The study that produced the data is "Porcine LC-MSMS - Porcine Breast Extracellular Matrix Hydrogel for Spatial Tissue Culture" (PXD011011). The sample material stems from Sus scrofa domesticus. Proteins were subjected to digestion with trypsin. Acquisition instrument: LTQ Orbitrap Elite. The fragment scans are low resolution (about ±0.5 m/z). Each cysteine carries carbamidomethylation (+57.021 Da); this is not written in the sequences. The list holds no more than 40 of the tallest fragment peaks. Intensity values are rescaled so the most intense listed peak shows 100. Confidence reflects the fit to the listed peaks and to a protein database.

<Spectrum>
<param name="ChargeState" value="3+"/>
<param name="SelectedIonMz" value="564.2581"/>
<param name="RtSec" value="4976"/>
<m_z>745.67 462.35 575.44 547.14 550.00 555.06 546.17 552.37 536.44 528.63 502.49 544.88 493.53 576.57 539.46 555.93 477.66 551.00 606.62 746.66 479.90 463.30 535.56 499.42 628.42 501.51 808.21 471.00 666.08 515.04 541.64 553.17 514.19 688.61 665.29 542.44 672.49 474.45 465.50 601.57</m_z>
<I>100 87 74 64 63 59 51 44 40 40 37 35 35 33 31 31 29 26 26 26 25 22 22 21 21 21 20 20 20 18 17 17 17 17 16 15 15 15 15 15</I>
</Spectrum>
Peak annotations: 462.35 (y4); 575.44 (y5 +L); 688.61 (y6 +I); 665.29 (y11^2+); 745.67 (y12^2+ +C); 502.49 (b8^2+); 463.30 (y4 iso1); 576.57 (y5 iso1)
Ranked matches:
1) SNCCQHDTILSLSR, probability 50%
Precursor neutral mass: 1689.752 Da